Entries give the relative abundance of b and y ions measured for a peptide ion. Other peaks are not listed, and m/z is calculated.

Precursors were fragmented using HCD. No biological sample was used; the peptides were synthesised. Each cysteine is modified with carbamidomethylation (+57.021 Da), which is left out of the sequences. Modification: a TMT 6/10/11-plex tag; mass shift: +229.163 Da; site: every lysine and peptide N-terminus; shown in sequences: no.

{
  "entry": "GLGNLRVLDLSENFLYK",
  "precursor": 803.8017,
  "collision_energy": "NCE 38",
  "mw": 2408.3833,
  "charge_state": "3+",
  "Mz": [287.192, 376.276, 400.276, 420.766, 457.297, 470.301, 526.843, 539.339, 571.340, 584.356, 640.898, 652.423, 684.424, 748.935, 799.492, 805.957, 840.525, 879.491, 913.534, 936.033, 1005.565, 1017.565, 1042.577, 1129.609, 1167.705, 1242.693, 1357.720, 1610.906],
  "y": [70, 370, 70, 150, 30, 20, 50, 430, 100, 1000, 60, 210, 110, 150, 100, 320, 20, 180, 80, 100, 20, 40, 20, 50, 50, 110, 20, 10],
  "annotation": ["b1", "y1", "b2", "b6++", "b3", "b7++", "b8++", "y2", "b4", "b9++", "b10++", "y3", "b5", "b12++", "y4", "b13++", "b6", "b14++", "y5", "b15++", "y15++", "b16++", "y6", "y7", "b9", "y8", "y9", "b13"]
}

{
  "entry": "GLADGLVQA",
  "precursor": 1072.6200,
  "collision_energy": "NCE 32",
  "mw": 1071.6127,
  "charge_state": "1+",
  "Mz": [218.114, 287.192, 317.182, 400.276, 471.313, 586.340, 643.361, 756.445, 855.514, 983.572],
  "y": [20, 120, 10, 250, 230, 1000, 440, 880, 550, 230],
  "annotation": ["y2", "b1", "y3", "b2", "b3", "b4", "b5", "b6", "b7", "b8"]
}

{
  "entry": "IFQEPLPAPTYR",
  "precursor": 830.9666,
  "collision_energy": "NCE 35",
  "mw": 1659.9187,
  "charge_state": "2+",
  "Mz": [175.119, 338.182, 343.254, 352.690, 439.230, 490.323, 536.283, 607.320, 618.381, 704.373, 747.424, 817.457, 844.477, 914.509, 957.561, 1043.552, 1054.613, 1125.651, 1171.611, 1318.679, 1323.751, 1486.814],
  "y": [290, 60, 820, 10, 10, 340, 160, 40, 380, 300, 810, 40, 110, 1000, 370, 150, 20, 180, 170, 520, 20, 40],
  "annotation": ["y1", "y2", "b1", "y6++", "y3", "b2", "y4", "y5", "b3", "y6", "b4", "y7", "b5", "y8", "b6", "y9", "b7", "b8", "y10", "y11", "b10", "b11"]
}

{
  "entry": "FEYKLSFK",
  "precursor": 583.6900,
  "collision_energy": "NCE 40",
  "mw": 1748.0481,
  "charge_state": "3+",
  "Mz": [376.276, 377.239, 506.281, 513.805, 523.344, 540.863, 570.347, 610.376, 613.863, 622.394, 669.345, 686.916, 723.460, 1026.602, 1080.718, 1139.687, 1226.719, 1243.781],
  "y": [610, 460, 810, 390, 450, 150, 220, 1000, 270, 450, 310, 420, 670, 90, 70, 30, 40, 30],
  "annotation": ["y1", "b1", "b2", "b4++", "y2", "y5++", "b5++", "y3", "b6++", "y6++", "b3", "y7++", "y4", "b4", "y5", "b5", "b6", "y6"]
}

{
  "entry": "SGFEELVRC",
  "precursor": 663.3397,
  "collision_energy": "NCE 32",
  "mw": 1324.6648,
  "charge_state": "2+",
  "Mz": [179.048, 317.202, 335.150, 374.224, 434.218, 521.292, 547.302, 574.319, 650.335, 676.345, 779.377, 805.387, 892.461, 991.530],
  "y": [620, 676, 296, 253, 113, 324, 620, 620, 747, 380, 1000, 85, 521, 310],
  "annotation": ["y1", "b1", "y2", "b2", "y3", "b3", "y4", "b8++", "b4", "y5", "b5", "y6", "b6", "b7"]
}

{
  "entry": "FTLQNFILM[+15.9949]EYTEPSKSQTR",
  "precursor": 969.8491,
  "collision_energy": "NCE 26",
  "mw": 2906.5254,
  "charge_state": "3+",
  "Mz": [377.239, 516.804, 581.325, 591.370, 713.380, 833.472, 851.419, 907.961, 964.503, 980.540, 1032.600, 1093.624, 1159.088, 1161.642, 1206.708, 1215.630, 1262.690, 1266.154],
  "y": [286, 1000, 143, 143, 428, 143, 143, 286, 857, 286, 428, 428, 143, 143, 286, 143, 143, 286],
  "annotation": ["b1", "y7++", "y8++", "b3", "y10++", "b5", "y12++", "y13++", "y14++", "b6", "y7", "b7", "y17++", "y8", "b8", "y18++", "y9", "y19++"]
}

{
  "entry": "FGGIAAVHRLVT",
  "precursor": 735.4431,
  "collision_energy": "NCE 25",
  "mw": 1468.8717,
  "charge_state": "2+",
  "Mz": [110.071, 377.239, 434.260, 488.319, 491.282, 491.787, 569.838, 604.366, 625.378, 626.380, 675.403, 675.914, 724.446, 746.440, 795.484, 845.508, 866.521, 982.567, 1093.648],
  "y": [20, 190, 60, 60, 50, 50, 240, 140, 70, 310, 80, 1000, 70, 100, 70, 120, 90, 40, 120],
  "annotation": ["immonium H", "b1", "b2", "y4", "b3", "b8++", "b9++", "b4", "y5", "b10++", "b5", "b11++", "y6", "b6", "y7", "b7", "y8", "b8", "y11"]
}